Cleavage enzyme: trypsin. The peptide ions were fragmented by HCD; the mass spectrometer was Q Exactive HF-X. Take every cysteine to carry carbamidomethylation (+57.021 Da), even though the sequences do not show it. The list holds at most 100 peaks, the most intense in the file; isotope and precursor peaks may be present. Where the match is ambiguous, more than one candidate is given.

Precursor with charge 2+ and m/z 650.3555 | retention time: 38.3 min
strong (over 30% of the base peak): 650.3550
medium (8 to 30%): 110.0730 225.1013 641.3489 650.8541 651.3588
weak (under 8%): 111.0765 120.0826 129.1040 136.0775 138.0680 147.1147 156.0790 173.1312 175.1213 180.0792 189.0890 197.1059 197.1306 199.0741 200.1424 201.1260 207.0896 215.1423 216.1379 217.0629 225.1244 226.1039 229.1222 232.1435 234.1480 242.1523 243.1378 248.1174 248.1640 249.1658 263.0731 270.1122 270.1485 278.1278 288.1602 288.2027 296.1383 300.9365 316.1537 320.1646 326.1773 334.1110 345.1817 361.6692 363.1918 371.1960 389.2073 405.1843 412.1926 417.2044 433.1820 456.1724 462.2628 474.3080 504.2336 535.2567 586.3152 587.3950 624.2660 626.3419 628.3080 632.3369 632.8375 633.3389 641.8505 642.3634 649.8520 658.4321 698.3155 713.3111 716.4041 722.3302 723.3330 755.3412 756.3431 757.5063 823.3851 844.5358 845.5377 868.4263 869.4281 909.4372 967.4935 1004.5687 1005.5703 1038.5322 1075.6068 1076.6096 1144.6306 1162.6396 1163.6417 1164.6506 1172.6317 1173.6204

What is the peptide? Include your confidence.
HSACSVALTVVR [firm]

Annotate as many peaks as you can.
110.07 = immonium H; 111.08 = immonium H iso1; 173.13 = int. TV-CO; 175.12 = y1; 197.11 = a2; 197.13 = int. LT-H2O; 201.13 = int. TV; 207.09 = b2-H2O; 215.14 = int. LT; 225.10 = b2; 226.10 = b2 iso1; 278.13 = b3-H2O; 296.14 = b3; 456.17 = b4; 474.31 = y4; 587.40 = y5; 624.27 = b6-H2O; 641.35 = prec-H2O(2+); 641.85 = prec-H2O(2+) iso1; 650.36 = prec(2+); 650.85 = prec(2+) iso1; 651.36 = prec(2+) iso2; 658.43 = y6; 713.31 = b7; 757.51 = y7; 844.54 = y8; 845.54 = y8 iso1; 909.44 = b9-H2O; 1004.57 = y9; 1005.57 = y9 iso1; 1075.61 = y10; 1076.61 = y10 iso1; 1144.63 = y11-H2O; 1162.64 = y11; 1163.64 = y11 iso1; 1164.65 = y11 iso2
Probable co-eluting peptide: M(+15.99)DAVLGYSTDGR [z=2] - 232.14 = y2; 263.07 = b2; 334.11 = b3; 433.18 = b4; 535.26 = y5; 698.32 = y6; 755.34 = y7; 868.43 = y8; 967.49 = y9; 1038.53 = y10